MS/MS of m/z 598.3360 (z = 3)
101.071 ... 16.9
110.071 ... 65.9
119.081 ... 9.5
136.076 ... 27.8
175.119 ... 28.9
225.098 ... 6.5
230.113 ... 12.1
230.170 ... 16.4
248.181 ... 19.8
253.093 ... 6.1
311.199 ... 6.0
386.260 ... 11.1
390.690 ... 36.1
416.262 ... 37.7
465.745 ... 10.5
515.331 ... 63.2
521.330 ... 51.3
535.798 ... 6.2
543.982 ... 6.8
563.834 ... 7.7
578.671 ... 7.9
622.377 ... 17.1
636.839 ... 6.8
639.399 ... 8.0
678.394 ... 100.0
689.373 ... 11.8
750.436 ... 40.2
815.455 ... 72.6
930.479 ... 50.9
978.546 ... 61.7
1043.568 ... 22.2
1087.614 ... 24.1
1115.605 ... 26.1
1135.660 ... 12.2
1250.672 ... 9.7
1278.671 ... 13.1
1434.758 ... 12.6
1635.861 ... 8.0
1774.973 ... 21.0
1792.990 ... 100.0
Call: YK(tmt)TQIDHYVGIAR (0.99)
Modifications: a TMT 6/10/11-plex tag on K2
Molecular formula: C79[13C]4H130N21[15N]O22
Error: +1.5 ppm
Backbone bonds with an ion: 11 of 12
Protein: Reticulon-3 (Rtn3, Q9ES97)
Location: 929-941
Organism: Mus musculus
Precursor neutral mass: 1791.986 Da
Residues the ladder does not order: I11-A12
Fragment matches: 678.394 y6 | 1792.990 precursor | 815.455 y7 | 110.071 imm(H) | 515.331 y5 | 978.546 b6 | 521.330 b2 | 930.479 y8 | 750.436 b4 | 416.262 y4 | 175.119 y1 | 136.076 imm(Y) | 1115.605 b7 | 1087.614 a7 | 1043.568 y9 | 622.377 b3 | 101.071 imm(Q) | 230.170 whole tag | 1278.671 b8 | 1434.758 b10 | 230.113 internal-TQ | 689.373 b9^2 | 465.745 y8^2 | 1250.672 a8 | 543.982 y12^3 | 636.839 y11^2 | 225.098 internal-DH-CO | 253.093 internal-DH

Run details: Sampled organism(s): Mus musculus. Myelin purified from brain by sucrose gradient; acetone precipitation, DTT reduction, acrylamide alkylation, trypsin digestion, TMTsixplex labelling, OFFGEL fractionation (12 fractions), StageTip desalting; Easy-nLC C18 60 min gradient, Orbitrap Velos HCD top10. Experimental condition: material: brain myelin; mixed conditions: wild type and FA2H knockout at 6, 13 and 17 months. The proteins underwent trypsin digestion. Instrument | LTQ Orbitrap Velos. The peak lists were processed by MaxQuant, which moves fragments of known charge to their 1+ m/z.